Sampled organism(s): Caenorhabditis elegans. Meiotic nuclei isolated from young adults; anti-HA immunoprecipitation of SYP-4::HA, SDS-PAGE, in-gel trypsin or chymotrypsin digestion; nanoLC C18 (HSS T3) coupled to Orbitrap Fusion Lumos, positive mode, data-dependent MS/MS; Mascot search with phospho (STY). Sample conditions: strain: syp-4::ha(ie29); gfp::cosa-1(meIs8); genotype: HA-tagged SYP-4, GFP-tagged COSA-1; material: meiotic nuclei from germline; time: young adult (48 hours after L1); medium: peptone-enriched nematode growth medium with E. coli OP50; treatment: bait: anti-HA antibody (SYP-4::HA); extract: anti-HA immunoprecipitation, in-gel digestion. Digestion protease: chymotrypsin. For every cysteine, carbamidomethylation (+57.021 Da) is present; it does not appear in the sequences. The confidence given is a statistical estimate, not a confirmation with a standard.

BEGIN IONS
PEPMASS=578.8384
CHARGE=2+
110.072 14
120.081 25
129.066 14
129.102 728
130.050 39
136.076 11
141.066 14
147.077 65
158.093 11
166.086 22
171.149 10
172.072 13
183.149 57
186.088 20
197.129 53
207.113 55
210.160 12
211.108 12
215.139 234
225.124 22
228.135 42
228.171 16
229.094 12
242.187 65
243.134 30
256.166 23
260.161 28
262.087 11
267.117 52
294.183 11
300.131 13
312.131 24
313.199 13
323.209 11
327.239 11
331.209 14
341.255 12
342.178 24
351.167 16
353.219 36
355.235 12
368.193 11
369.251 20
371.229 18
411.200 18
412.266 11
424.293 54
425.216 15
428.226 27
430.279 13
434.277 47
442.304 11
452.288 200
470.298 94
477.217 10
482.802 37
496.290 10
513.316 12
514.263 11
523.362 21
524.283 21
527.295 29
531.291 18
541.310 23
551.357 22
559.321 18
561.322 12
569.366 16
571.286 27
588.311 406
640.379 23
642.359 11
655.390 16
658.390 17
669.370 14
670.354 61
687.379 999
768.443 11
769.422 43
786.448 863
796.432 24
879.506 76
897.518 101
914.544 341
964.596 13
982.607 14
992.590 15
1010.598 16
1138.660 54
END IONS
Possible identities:
* ELKVVGRDLQ, 0.99
Theoretical neutral mass: 1155.6612 Da
Precursor error: +0.9 ppm
Intensity explained: 69%
Bonds covered: 7 of 9
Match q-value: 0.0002
Taxon: Caenorhabditis elegans
Order not fixed by the main ion series: E1-L2, R7-D8
Explained peaks: 129.066: y1-H2O, 130.050: y1-NH3, 147.077: y1, 215.139: a2, 225.124: b2-H2O, 228.171: int KV, 242.187: int LK, 243.134: b2, 256.166: int VVG, 260.161: y2, 313.199: int VGR, 327.239: int KVV, 341.255: int LKV, 353.219: b3-H2O, 371.229: b3, 412.266: int VVGR, 428.226: int VGRD, 442.304: a4, 452.288: b4-H2O, 470.298: b4, 514.263: y4-NH3, 531.291: y4, 551.357: b5-H2O, 569.366: b5, 571.286: y5-NH3, 588.311: y5, 669.370: y6-H2O, 670.354: y6-NH3, 687.379: y6, 768.443: y7-H2O, 769.422: y7-NH3, 786.448: y7, 879.506: b8-H2O, 897.518: b8, 914.544: y8, 982.607: a9, 992.590: b9-H2O, 1010.598: b9